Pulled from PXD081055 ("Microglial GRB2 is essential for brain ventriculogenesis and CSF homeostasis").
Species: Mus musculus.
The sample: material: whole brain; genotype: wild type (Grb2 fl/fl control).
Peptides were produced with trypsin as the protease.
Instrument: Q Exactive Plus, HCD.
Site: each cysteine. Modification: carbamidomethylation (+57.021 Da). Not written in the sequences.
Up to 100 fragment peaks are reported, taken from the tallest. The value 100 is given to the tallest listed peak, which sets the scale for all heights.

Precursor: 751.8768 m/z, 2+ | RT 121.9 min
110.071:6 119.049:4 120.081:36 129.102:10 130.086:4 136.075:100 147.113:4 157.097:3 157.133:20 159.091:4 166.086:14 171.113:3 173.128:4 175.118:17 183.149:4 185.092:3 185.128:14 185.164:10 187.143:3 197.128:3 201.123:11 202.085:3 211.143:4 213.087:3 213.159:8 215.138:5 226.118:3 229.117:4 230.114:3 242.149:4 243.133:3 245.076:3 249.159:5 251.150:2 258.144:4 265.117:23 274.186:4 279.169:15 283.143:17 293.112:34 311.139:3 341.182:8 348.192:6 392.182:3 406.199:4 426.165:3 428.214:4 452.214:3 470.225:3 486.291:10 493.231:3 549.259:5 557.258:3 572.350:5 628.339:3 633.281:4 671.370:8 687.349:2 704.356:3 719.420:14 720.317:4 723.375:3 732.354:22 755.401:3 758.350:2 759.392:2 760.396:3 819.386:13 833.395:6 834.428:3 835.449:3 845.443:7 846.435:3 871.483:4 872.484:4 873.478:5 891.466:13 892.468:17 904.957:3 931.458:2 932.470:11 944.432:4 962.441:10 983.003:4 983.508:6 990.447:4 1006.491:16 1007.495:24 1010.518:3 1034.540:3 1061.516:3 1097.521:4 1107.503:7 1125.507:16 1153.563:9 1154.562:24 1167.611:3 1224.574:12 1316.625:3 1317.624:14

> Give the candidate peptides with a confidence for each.
YEISPDKEYVLF [99%]

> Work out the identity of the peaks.
120.081 -> F immonium, 136.075 -> Y immonium, 166.086 -> y1, 265.117 -> a2, 279.169 -> y2, 293.112 -> b2, 341.182 -> PDK internal, 392.182 -> EYV internal, 406.199 -> b3, 428.214 -> SPDK internal, 470.225 -> PDKE internal, 493.231 -> b4, 732.354 -> PDKEYV internal, 833.395 -> b7, 944.432 -> b8-18, 962.441 -> b8, 1010.518 -> y8, 1107.503 -> b9-18, 1125.507 -> b9, 1224.574 -> b10

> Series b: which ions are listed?
b2, b3, b4, b7, b8, b9 and b10.

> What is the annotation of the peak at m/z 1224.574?
m/z 1224.574 corresponds to b10, i.e. the first 10 residues (YEISPDKEYV), charge 1+.

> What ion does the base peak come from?
The peak at m/z 136.075 is assigned to Y immonium, which represents the immonium ion of tyrosine.

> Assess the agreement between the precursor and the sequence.
Calculation gives m/z 751.8743, hence an error of +3.3 ppm.